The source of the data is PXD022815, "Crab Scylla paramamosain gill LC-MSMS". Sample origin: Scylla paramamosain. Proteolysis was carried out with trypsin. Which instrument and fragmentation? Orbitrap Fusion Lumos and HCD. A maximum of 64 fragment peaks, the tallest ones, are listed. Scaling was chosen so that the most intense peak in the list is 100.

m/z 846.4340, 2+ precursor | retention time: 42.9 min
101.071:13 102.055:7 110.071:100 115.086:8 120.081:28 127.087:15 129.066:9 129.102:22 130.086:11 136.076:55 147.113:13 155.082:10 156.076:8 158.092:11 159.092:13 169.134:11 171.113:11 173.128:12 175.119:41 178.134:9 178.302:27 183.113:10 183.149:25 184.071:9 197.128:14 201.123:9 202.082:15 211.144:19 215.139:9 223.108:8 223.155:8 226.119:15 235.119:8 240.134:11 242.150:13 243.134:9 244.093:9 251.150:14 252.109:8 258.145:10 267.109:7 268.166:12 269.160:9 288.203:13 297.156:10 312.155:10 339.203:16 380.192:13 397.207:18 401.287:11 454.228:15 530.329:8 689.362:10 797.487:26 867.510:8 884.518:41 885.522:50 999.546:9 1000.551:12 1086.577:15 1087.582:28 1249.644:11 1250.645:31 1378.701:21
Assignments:
* 175.119 = y1
* 288.203 = y2
* 401.287 = y3
* 530.329 = y4
* 797.487 = y7
* 884.518 = y8
* 999.546 = y9
* 1086.577 = y10
* 1249.644 = y11
* 202.082 = b3
* 158.092 = y1-NH3
* 184.071 = b3-H2O
* 297.156 = b4-H2O
* 240.134 = int. GSL-H2O
* 242.150 = int. LGA
* 258.145 = int. GSL
* 268.166 = int. PGI
* 397.207 = int. PGIE
* 102.055 = imm(E)
* 136.076 = imm(Y)
* 1000.551 = y9 isotope
Ranking:
1) GGSLGAYSDSPGIEIIR, 0.99
Calculated mass: 1690.8526 Da | Error: +0.5 ppm | Share of listed intensity explained: 34% | Bonds covered: 10 of 16 | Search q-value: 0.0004 | Taxon: Scylla paramamosain | Neutral mass: 1690.853 Da | Stretches of unproven order: G1-S3, L4-A6, P11-I13